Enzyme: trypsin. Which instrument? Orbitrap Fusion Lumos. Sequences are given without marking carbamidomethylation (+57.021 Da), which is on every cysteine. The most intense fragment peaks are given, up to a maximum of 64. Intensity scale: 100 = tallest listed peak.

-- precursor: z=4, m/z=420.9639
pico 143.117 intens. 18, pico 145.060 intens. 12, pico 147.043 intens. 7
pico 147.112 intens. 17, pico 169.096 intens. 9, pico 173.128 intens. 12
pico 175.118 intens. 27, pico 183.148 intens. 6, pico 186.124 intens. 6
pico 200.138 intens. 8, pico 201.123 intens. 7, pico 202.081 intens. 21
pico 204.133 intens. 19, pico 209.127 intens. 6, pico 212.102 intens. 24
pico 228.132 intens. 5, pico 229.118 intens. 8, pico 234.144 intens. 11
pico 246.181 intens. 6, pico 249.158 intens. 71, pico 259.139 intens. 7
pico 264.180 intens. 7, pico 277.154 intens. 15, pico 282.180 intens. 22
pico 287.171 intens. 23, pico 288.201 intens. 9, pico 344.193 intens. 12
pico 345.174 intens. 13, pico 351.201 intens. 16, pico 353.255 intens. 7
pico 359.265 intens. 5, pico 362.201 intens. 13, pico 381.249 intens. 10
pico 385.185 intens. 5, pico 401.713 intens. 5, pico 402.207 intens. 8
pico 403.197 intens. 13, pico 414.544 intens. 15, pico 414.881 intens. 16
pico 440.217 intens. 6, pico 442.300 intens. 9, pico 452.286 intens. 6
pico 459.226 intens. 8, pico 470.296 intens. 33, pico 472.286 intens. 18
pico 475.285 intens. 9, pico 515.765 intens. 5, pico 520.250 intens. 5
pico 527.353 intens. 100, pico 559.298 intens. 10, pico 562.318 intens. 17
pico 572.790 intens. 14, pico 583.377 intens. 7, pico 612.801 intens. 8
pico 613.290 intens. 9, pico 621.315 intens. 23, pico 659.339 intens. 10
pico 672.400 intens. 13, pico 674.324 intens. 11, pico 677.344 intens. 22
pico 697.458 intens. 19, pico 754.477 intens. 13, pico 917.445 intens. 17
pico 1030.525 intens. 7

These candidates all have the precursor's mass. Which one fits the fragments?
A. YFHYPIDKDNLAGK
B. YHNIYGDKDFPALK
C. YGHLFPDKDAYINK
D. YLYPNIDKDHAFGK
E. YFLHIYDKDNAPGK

YLYPNIDKDHAFGK, labeled D.

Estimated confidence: almost certain
Fragment ions:
- a2, 249.158
- y11^2, 621.315
- y2, 204.133
- y8, 917.445
- y1, 147.112
- y11^3 iso1, 414.881
- y3, 351.201
- y11^3, 414.544
- b2, 277.154
- y10^2, 572.790
- y6, 674.324
- y5, 559.298
- y8^2, 459.226
- y11-17^2, 612.801
- y9, 1030.525
- b3, 440.217
- y2-18, 186.124
- y9^2, 515.765
- y7^2, 401.713